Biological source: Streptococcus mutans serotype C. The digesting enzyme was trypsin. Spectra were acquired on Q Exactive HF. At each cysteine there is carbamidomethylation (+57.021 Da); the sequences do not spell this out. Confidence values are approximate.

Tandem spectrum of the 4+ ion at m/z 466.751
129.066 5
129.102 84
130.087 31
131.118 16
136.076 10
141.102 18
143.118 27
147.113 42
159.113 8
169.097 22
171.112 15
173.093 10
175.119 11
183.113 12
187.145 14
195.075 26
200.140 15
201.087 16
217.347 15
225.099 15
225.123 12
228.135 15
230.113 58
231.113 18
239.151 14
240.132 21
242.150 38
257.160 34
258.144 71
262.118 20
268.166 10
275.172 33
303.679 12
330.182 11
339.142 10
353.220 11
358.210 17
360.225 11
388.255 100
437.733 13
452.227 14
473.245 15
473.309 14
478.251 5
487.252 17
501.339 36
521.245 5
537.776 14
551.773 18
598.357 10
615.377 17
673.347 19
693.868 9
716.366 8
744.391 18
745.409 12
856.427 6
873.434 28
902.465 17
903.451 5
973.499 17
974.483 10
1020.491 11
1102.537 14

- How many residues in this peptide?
  The peptide is 16 residues long.

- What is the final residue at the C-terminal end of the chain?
  The residue is lysine (K).

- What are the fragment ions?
  147.113 y1+ +K | 275.172 y2+ +Q | 388.255 y3+ +L | 501.339 y4+ +I | 615.377 y5+ +N | 230.113 b2+ +TQ | 358.210 b3+ +K | 716.366 b6+ +DKD | 902.465 b8+ +SV | 973.499 b9+ +A | 487.252 b9++ | 1102.537 b10+ +E | 551.773 b10++ | 129.102 y1-H2O+ | 130.087 y1-NH3+ | 257.160 y2-H2O+ | 258.144 y2-NH3+ | 598.357 y5-NH3+ | 437.733 y7-NH3++ | 478.251 b9-H2O++ | 143.118 int. VA-CO | 171.112 int. VA | 173.093 int. AE-CO | 200.140 int. NI-CO | 201.087 int. AE | 228.135 int. NI | 242.150 int. LQ | 262.118 int. FN

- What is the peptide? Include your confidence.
  TQKDKDSVAEFNILQK 0.99

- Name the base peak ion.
  The ion y3+ gives the peak at m/z 388.255; it corresponds to the last 3 residues (LQK), charge 1+.

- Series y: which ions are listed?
  y1, y2, y3, y4 and y5.

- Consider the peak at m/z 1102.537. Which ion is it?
  The m/z 1102.537 peak is b10+, meaning the first 10 residues (TQKDKDSVAE), charge 1+.